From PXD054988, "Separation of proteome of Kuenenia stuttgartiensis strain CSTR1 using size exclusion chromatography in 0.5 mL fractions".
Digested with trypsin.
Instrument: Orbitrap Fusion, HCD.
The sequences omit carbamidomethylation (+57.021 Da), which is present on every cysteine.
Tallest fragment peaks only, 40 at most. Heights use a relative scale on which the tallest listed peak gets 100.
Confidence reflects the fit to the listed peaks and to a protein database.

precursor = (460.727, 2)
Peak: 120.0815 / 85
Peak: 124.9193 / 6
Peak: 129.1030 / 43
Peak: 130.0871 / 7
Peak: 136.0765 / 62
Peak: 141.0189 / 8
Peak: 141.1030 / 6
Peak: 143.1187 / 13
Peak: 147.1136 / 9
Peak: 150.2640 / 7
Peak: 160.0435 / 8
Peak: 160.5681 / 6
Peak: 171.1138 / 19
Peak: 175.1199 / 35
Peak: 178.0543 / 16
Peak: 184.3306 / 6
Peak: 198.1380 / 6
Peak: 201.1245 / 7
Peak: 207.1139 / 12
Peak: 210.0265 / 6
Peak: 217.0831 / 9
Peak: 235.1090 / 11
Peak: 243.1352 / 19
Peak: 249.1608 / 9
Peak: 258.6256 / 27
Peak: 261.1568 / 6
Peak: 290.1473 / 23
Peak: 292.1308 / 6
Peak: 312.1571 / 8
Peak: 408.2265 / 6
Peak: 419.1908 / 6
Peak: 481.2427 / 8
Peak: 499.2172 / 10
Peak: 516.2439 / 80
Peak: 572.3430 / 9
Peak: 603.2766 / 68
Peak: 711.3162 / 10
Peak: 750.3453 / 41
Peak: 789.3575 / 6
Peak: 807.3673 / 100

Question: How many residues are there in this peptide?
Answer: Residue count: 8.

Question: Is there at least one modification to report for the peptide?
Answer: No, none to report.

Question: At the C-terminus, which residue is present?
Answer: R, that is, arginine.

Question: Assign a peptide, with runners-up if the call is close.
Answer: LGFSPEDR
Estimated confidence: 0.99
Alternative assignments: none

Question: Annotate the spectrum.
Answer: y1 = 175.1199; y2 = 290.1473; y3 = 419.1908; y4 = 516.2439; y4++ = 258.6256; y5 = 603.2766; y6 = 750.3453; y7 = 807.3673; b2 = 171.1138; y4-NH3 = 499.2172; y7-H2O = 789.3575; a2 = 143.1187; internal FS-CO = 207.1139; internal FS = 235.1090; internal GFS = 292.1308; F immonium = 120.0815